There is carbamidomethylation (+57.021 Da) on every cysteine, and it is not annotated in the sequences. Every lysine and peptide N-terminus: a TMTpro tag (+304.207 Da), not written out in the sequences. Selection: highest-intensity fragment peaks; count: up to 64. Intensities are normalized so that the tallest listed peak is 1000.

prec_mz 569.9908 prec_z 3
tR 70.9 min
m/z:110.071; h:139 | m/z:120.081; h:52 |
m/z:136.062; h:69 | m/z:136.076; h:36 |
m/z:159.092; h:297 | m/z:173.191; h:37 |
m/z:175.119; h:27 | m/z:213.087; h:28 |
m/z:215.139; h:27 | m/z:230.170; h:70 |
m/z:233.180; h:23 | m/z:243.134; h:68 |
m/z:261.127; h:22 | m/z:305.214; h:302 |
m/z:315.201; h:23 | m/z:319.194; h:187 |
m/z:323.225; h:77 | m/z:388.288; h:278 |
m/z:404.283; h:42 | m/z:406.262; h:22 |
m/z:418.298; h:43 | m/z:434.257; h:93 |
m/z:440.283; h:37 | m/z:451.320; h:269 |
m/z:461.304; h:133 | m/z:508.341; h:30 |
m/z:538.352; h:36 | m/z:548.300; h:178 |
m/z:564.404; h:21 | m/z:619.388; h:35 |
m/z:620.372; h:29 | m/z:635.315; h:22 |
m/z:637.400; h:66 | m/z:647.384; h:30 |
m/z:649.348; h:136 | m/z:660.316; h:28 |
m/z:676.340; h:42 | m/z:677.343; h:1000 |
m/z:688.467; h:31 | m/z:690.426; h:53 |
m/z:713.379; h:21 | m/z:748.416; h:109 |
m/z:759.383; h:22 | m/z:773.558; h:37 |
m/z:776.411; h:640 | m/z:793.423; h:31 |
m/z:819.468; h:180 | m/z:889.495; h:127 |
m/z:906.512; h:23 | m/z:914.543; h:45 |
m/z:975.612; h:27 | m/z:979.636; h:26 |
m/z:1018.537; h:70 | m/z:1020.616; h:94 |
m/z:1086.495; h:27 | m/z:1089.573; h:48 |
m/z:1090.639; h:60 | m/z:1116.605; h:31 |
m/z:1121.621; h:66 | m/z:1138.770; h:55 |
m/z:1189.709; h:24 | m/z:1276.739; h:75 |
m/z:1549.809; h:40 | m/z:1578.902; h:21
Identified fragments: no assignments
Peptide: no confident match
Measured neutral mass: 1706.951 Da

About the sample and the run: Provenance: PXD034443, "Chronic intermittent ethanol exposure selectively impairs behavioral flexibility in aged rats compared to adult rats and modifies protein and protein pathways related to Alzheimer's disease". Origin (species): Rattus norvegicus. Conditions of this sample: material: hippocampus; time: young adult (8 weeks old at start); tmt mix: ethanol gavage and water gavage rats; fraction: 20. Cleaved with trypsin. These spectra were measured on Q Exactive HF.